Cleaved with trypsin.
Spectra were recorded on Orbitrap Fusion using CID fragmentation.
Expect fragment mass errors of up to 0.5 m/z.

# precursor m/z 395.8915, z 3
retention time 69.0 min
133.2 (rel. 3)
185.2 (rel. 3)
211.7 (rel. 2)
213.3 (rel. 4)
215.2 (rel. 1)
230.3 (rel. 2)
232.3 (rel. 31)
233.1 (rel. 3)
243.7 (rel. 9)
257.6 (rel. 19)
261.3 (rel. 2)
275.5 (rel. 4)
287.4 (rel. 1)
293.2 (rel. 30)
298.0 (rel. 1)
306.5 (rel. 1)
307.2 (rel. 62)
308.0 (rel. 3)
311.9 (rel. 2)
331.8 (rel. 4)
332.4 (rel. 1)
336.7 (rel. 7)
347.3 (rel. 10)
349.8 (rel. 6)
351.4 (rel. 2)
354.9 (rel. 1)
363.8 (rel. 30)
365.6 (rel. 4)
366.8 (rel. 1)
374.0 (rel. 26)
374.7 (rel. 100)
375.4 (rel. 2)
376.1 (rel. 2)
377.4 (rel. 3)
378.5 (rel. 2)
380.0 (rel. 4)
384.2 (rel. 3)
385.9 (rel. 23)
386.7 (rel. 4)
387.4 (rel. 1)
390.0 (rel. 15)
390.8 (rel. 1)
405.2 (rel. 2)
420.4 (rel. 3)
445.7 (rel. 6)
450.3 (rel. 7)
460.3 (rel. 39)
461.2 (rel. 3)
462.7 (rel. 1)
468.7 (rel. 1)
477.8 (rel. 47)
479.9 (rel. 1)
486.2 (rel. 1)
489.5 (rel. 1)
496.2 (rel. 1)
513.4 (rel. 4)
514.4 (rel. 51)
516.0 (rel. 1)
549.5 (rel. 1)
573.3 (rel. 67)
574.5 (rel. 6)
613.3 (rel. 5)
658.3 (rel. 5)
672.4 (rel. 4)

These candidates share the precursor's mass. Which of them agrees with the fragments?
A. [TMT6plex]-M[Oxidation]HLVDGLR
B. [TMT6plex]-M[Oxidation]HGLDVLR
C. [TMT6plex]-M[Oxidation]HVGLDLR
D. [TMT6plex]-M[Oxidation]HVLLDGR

D, [TMT6plex]-M[Oxidation]HVLLDGR. Matched fragment ions of the b and y series: 9 for A, 8 for B, 11 for C and 17 for D.

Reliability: very strong, 99%
Assignments: y2 232.3, b2++ 257.6, b3++ 307.2, y6++ 336.7, y3 347.3, b4++ 363.8, b1 377.4, precursor-H2O+++ 390.0, b5++ 420.4, y4 460.3, y4 isotope 461.2, b6++ 477.8, b2 514.4, y5 573.3, b3 613.3, y6 672.4